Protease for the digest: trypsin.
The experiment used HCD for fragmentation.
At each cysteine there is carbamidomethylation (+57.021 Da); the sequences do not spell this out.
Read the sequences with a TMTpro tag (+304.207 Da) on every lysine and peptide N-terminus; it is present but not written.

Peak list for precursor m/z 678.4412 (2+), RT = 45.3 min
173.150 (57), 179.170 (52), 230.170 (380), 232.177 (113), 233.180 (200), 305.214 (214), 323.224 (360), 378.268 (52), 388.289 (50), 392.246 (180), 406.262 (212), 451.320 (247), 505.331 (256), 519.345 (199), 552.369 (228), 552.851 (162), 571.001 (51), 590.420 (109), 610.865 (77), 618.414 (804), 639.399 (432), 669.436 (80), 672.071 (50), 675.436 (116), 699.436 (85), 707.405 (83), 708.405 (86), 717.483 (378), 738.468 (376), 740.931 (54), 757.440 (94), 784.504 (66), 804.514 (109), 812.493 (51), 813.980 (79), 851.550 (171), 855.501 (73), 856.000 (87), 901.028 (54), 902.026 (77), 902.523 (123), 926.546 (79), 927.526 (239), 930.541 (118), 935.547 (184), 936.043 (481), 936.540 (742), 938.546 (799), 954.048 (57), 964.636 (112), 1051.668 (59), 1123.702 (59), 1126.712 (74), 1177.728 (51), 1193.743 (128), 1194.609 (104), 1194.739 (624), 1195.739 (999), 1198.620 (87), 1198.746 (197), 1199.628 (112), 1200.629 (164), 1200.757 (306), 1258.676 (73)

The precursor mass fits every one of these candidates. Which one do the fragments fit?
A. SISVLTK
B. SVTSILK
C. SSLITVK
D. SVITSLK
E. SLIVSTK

E, sequence SLIVSTK. Matches (b and y ions) = 7 for A, 3 for B, 3 for C, 3 for D and 11 for E.

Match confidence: 0.99
Marked peaks: 451.320 = y1 | 552.369 = y2 | 639.399 = y3 | 738.468 = y4 | 851.550 = y5 | 964.636 = y6 | 392.246 = b1 | 505.331 = b2 | 618.414 = b3 | 717.483 = b4 | 804.514 = b5 | 590.420 = a3 | 669.436 = prec-H2O++ | 305.214 = tag ion